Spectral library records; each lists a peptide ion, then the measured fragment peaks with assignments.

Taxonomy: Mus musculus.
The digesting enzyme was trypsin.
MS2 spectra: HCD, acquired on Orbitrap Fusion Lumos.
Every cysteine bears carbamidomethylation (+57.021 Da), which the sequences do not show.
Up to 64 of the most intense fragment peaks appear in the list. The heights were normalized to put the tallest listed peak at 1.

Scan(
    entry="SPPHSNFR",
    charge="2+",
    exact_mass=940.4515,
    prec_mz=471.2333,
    mzs=np.array([126.054, 129.101, 130.086, 132.236, 133.043, 136.075, 147.112, 156.077, 157.096, 166.061, 173.492, 175.118, 185.091, 195.113, 207.122, 235.118, 251.151, 264.133, 282.146, 321.659, 330.664, 335.657, 349.143, 370.185, 379.191, 418.712, 419.206, 427.717, 462.227, 523.262, 576.790, 642.310, 660.322, 739.363, 740.351, 757.374]),
    intensities=np.array([0.01, 0.09, 0.02, 0.01, 0.02, 0.05, 0.03, 0.01, 0.52, 0.03, 0.11, 0.07, 0.19, 0.02, 0.02, 0.09, 0.02, 0.05, 0.02, 0.03, 0.18, 0.04, 0.01, 0.05, 0.23, 0.02, 0.02, 0.25, 0.05, 0.21, 0.02, 0.02, 0.26, 0.03, 0.06, 1.00]),
    ann=["", "", "", "", "", "", "", "", "a2", "", "", "y1", "b2", "internal PP", "internal PH-CO", "internal PH", "", "b3-H2O", "b3", "y5-H2O++", "y5++", "", "", "y6-H2O++", "y6++", "y7-H2O++", "b4", "y7++", "precursor-H2O++", "y4", "", "y5-H2O", "y5", "y6-H2O", "y6-NH3", "y6"]
)
Match confidence: 0.99

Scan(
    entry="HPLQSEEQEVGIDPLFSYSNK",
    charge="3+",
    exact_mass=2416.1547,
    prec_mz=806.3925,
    mzs=np.array([120.081, 129.066, 129.102, 130.465, 136.075, 143.118, 171.113, 173.480, 173.498, 178.051, 183.147, 185.092, 210.025, 211.009, 211.145, 212.018, 213.086, 240.098, 241.082, 258.108, 261.156, 289.096, 313.891, 326.174, 330.191, 348.189, 392.153, 411.194, 419.702, 458.252, 475.222, 476.263, 478.251, 478.751, 479.247, 511.252, 531.230, 539.744, 553.747, 560.105, 598.285, 618.304, 674.336, 692.338, 745.353, 803.369, 821.383, 822.371, 858.444, 932.421, 949.438, 955.491, 1049.176, 1060.481, 1070.279, 1070.522, 1078.483, 1080.530, 1084.476, 1183.594, 1234.557, 1235.588, 1240.622]),
    intensities=np.array([0.10, 0.07, 0.10, 0.06, 0.10, 0.09, 0.06, 0.17, 0.87, 0.09, 0.08, 0.08, 0.36, 0.13, 0.14, 0.07, 0.09, 0.14, 0.10, 0.17, 0.15, 0.11, 0.08, 0.14, 0.13, 0.11, 0.18, 0.12, 0.09, 0.10, 0.14, 0.15, 0.22, 0.22, 0.10, 0.14, 0.11, 0.29, 0.08, 0.21, 0.32, 0.11, 0.10, 0.32, 0.43, 0.17, 0.28, 0.11, 0.22, 0.11, 0.32, 1.00, 0.09, 0.18, 0.14, 0.48, 0.61, 0.12, 0.10, 0.11, 0.18, 0.17, 0.46]),
    ann=["F immonium", "", "y1-H2O", "", "Y immonium", "internal GI-CO", "internal GI", "", "", "", "", "internal DP-CO", "", "", "internal PL", "", "internal DP", "internal EQ-H2O", "", "internal EQ", "y2", "", "", "internal IDP", "b3-H2O", "y3", "", "b7++", "", "b4-H2O", "b8++", "b4", "y8++", "y8++ M+1", "", "y4", "b9-NH3++", "b9++", "", "", "y5", "", "b12++", "b6", "y6", "b7-H2O", "b7", "", "y7", "b8-NH3", "b8", "y8", "", "b9-H2O", "", "y9", "b9", "", "", "y10", "", "", "y11"]
)
Match confidence: 0.99

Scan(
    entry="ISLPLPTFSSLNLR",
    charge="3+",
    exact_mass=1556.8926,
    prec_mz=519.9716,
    mzs=np.array([120.080, 147.076, 167.054, 171.111, 173.127, 173.484, 173.504, 175.118, 181.096, 183.111, 183.148, 199.106, 201.122, 211.143, 221.126, 228.132, 239.094, 270.144, 280.164, 288.202, 296.196, 298.175, 299.061, 316.210, 324.227, 328.164, 344.974, 359.028, 382.270, 385.211, 385.257, 391.233, 393.249, 402.245, 409.243, 411.259, 415.036, 433.210, 460.755, 496.349, 504.316, 506.333, 508.778, 515.330, 517.785, 524.343, 602.362, 613.849, 653.372, 670.394, 671.383, 684.418, 689.394, 704.434, 818.451, 836.464, 919.509, 937.512, 947.496, 998.549, 999.529, 1016.553, 1034.565, 1226.682]),
    intensities=np.array([0.63, 0.04, 0.11, 0.09, 0.23, 0.10, 0.10, 0.14, 0.10, 0.05, 0.40, 0.11, 0.20, 0.33, 0.03, 0.04, 0.04, 0.03, 0.10, 0.06, 0.15, 0.12, 0.41, 0.06, 0.07, 0.03, 0.05, 0.05, 0.04, 0.03, 0.05, 0.15, 0.17, 0.30, 0.06, 0.15, 0.09, 0.03, 0.03, 0.07, 0.05, 0.09, 0.18, 0.33, 0.19, 0.14, 0.57, 0.07, 0.04, 0.03, 0.07, 0.07, 1.00, 0.10, 0.06, 0.55, 0.04, 0.22, 0.30, 0.05, 0.03, 0.40, 0.34, 0.04]),
    ann=["F immonium", "", "", "internal PT-CO", "a2", "", "", "y1", "internal PT-H2O", "b2-H2O", "internal LP-CO", "internal PT", "b2", "internal LP", "", "internal LN", "", "", "internal SLP-H2O", "y2", "b3-H2O", "internal SLP", "", "", "internal LPL", "", "", "", "", "", "", "", "b4-H2O", "y3", "internal PLPT", "b4", "", "internal PTFS", "", "a5", "", "b5-H2O", "y9-H2O++", "y4", "y9++", "b5", "y5", "y11-H2O++", "", "y12-H2O++", "y6-H2O", "", "y6", "b7-H2O", "y7-H2O", "y7", "y8-H2O", "y8", "", "", "", "y9-H2O", "y9", "y11-H2O"]
)
Match confidence: 0.98

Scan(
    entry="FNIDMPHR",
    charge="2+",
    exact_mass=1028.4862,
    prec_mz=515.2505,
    mzs=np.array([120.080, 129.101, 136.075, 147.112, 157.096, 157.132, 159.091, 173.128, 173.494, 175.118, 183.112, 185.091, 185.164, 200.138, 201.122, 217.096, 227.102, 228.133, 234.122, 245.091, 262.118, 286.138, 296.124, 304.161, 314.134, 326.170, 330.181, 333.189, 373.185, 385.207, 390.209, 392.204, 395.192, 409.230, 413.204, 419.189, 439.252, 471.276, 473.203, 498.296, 503.293, 508.274, 526.286, 531.292, 533.289, 540.272, 579.220, 581.229, 616.379, 618.395, 655.299, 662.329, 692.309, 715.449, 715.576, 733.336, 768.383, 779.343, 826.482, 844.491, 866.395, 882.427, 893.393, 894.408]),
    intensities=np.array([0.93, 0.25, 0.09, 0.08, 0.32, 0.10, 0.06, 0.19, 0.31, 0.44, 0.05, 0.31, 0.06, 0.19, 0.13, 0.22, 0.23, 0.08, 0.10, 0.15, 0.70, 0.06, 0.15, 0.22, 0.61, 0.14, 0.16, 0.06, 0.05, 0.14, 0.61, 0.10, 0.06, 0.54, 0.18, 0.05, 0.05, 0.15, 0.08, 0.06, 0.75, 0.05, 0.09, 0.10, 0.05, 0.86, 0.26, 0.06, 1.00, 0.06, 0.74, 0.05, 0.06, 0.55, 0.05, 0.07, 0.49, 0.12, 0.07, 0.46, 0.05, 0.20, 0.11, 0.07]),
    ann=["F immonium", "", "", "", "", "", "", "", "", "y1", "", "", "", "", "", "", "", "", "a2", "b2-NH3", "b2", "", "", "", "", "", "", "", "", "", "", "y3-NH3", "", "y3", "", "b7-H2O++", "", "", "b4-NH3", "", "", "", "", "", "", "y4", "", "", "", "", "y5", "", "", "", "", "", "y6", "", "", "", "", "y7", "", ""]
)
Match confidence: 0.99

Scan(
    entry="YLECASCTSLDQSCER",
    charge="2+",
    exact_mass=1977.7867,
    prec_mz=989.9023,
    mzs=np.array([129.102, 136.075, 138.054, 149.462, 149.473, 168.065, 173.485, 173.505, 175.118, 178.053, 204.084, 210.025, 232.075, 243.134, 249.159, 270.108, 272.070, 277.154, 290.080, 304.163, 309.094, 319.109, 343.107, 361.117, 395.138, 403.166, 406.197, 423.221, 430.138, 464.192, 491.962, 537.084, 538.235, 551.225, 566.226, 592.251, 634.828, 635.328, 637.266, 656.289, 661.272, 662.259, 679.284, 794.312, 798.051, 798.403, 856.500, 907.394, 980.909, 994.427, 1069.857, 1070.158, 1070.519, 1075.182, 1075.519, 1075.852, 1076.185, 1095.475, 1255.508, 1324.538, 1342.539, 1413.577, 1573.604, 1702.652]),
    intensities=np.array([0.07, 0.44, 0.12, 0.14, 0.07, 0.11, 0.14, 0.14, 0.25, 0.17, 0.14, 0.43, 0.12, 0.09, 1.00, 0.10, 0.15, 0.69, 0.20, 0.07, 0.08, 0.10, 0.16, 0.12, 0.09, 0.07, 0.34, 0.07, 0.12, 0.21, 0.11, 0.07, 0.09, 0.52, 0.15, 0.07, 0.08, 0.10, 0.11, 0.33, 0.09, 0.13, 0.63, 0.77, 0.08, 0.10, 0.07, 0.38, 0.08, 0.91, 0.09, 0.09, 0.07, 0.21, 0.52, 0.72, 0.90, 0.63, 0.47, 0.08, 0.83, 0.31, 0.22, 0.12]),
    ann=["", "Y immonium", "", "", "", "", "", "", "y1", "", "", "", "internal CA", "internal LE", "a2", "", "internal EC-H2O", "b2", "internal EC", "y2", "", "internal CAS", "internal ECA-H2O", "internal ECA", "", "internal LEC", "b3", "", "", "y3", "", "", "a4", "y4", "b4", "", "", "", "b5", "", "y5-H2O", "y5-NH3", "y5", "y6", "", "", "", "y7", "", "y8", "", "", "", "", "", "", "", "y9", "y10", "y11-H2O", "y11", "y12", "y13", "y14"]
)
Match confidence: 0.99